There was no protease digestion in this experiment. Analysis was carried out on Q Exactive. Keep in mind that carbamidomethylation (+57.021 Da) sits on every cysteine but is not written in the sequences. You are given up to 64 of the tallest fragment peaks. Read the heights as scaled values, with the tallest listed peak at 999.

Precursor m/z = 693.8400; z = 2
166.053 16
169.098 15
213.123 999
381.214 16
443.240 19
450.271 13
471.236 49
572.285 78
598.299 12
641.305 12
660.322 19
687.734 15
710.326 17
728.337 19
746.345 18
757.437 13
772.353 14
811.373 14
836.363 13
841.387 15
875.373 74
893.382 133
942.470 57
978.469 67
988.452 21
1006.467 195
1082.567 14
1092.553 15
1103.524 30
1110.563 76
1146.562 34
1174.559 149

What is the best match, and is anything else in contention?
AVYHTSSM(+15.99)LPAPP (confidence 99%)

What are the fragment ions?
169.10: PA internal
213.12: y(2)
381.21: y(4)
443.24: a(4)
471.24: b(4)
572.29: b(5)
641.31: b(6)-H2O
728.34: b(7)-H2O
746.35: b(7)
875.37: b(8)-H2O
893.38: b(8)
942.47: b(9)-CH4SO
978.47: a(9)
988.45: b(9)-H2O
1006.47: b(9)
1103.52: b(10)
1110.56: b(11)-CH4SO
1146.56: a(11)
1174.56: b(11)

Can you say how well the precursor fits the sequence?
The theoretical value, m/z 693.8397, yields a relative error of +0.4 ppm.

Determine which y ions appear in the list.
y2 and y4.

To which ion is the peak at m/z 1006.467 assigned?
The ion b(9) gives the peak at m/z 1006.467; it corresponds to the first 9 residues (AVYHTSSML), charge 1+.

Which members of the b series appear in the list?
b4, b5, b7, b8, b9, b10 and b11.